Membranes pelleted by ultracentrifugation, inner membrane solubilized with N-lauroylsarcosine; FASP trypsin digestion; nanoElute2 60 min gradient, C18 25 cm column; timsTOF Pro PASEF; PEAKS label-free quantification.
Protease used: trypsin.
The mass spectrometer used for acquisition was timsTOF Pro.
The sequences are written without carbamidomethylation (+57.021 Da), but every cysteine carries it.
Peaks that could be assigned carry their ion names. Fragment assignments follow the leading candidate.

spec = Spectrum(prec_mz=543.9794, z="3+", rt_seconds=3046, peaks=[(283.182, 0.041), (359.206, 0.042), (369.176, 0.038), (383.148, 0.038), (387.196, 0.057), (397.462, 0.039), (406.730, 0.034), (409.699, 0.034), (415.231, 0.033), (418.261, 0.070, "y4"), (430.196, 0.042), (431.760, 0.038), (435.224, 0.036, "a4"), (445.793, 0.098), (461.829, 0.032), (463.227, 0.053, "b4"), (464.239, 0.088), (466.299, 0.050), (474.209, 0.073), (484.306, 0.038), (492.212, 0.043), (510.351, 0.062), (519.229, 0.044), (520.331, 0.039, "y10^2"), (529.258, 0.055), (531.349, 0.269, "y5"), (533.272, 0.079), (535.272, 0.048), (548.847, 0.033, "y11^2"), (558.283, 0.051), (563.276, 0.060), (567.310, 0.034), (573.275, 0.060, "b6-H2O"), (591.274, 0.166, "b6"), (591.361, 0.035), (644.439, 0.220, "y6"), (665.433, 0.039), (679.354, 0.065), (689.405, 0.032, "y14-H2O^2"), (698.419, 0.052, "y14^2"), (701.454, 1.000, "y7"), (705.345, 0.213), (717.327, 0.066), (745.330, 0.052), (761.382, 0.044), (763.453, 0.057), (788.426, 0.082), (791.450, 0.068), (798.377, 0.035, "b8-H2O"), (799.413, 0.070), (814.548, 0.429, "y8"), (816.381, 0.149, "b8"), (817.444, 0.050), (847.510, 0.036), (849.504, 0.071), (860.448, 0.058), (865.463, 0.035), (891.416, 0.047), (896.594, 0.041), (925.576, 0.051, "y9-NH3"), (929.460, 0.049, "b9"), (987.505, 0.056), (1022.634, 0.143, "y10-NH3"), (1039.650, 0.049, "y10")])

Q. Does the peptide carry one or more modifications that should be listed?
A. No, none.

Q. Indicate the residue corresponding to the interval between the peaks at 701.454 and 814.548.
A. Subtraction gives 113.094, which matches the residue mass of leucine or isoleucine (L/I) (113.084).

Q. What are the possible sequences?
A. FSVEAGPQLGILLSAK (prob. 0.99)

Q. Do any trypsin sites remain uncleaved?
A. None were missed.

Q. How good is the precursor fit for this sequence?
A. A theoretical m/z of 543.9785 puts the error at +1.6 ppm.

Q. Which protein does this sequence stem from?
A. Outer membrane protein beta-barrel domain-containing protein (Fjoh_0125, A5FNR0), residues 108 to 123.